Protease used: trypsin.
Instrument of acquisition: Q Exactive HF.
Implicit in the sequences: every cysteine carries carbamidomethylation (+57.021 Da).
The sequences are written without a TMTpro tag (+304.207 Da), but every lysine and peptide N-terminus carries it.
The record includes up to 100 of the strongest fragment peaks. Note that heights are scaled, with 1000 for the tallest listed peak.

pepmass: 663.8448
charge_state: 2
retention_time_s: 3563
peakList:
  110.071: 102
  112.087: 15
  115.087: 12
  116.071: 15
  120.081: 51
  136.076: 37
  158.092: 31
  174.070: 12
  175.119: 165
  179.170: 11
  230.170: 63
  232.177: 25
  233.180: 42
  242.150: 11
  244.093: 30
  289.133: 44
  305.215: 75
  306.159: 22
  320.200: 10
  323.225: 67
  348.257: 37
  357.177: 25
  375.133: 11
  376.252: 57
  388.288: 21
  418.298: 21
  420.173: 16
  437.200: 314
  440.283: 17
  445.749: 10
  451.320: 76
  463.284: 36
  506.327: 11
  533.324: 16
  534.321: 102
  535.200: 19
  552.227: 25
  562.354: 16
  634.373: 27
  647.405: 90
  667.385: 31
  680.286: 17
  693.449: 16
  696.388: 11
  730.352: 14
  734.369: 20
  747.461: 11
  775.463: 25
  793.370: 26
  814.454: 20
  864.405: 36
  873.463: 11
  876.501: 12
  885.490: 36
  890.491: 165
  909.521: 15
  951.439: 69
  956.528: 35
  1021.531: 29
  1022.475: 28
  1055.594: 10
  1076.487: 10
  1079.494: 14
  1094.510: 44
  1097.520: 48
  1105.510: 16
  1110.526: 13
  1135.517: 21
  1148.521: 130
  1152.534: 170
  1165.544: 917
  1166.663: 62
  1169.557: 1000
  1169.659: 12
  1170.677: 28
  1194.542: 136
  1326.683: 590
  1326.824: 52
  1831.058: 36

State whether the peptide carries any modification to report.
The answer is no.

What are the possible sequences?
#1 ASALQDMMR: firm

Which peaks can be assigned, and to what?
175.12: y1, 306.16: y2, 437.20: y3, 552.23: y4, 680.29: y5, 793.37: y6, 864.41: y7, 951.44: y8, 376.25: b1, 463.28: b2, 534.32: b3, 647.41: b4, 775.46: b5, 890.49: b6, 1021.53: b7, 158.09: y1-NH3, 289.13: y2-NH3, 420.17: y3-NH3, 535.20: y4-NH3, 873.46: b6-NH3, 348.26: a1, 506.33: a3, 1326.68: precursor, 357.18: int LQD, 375.13: int QDM, 112.09: imm(R-NH3), 305.22: cleaved tag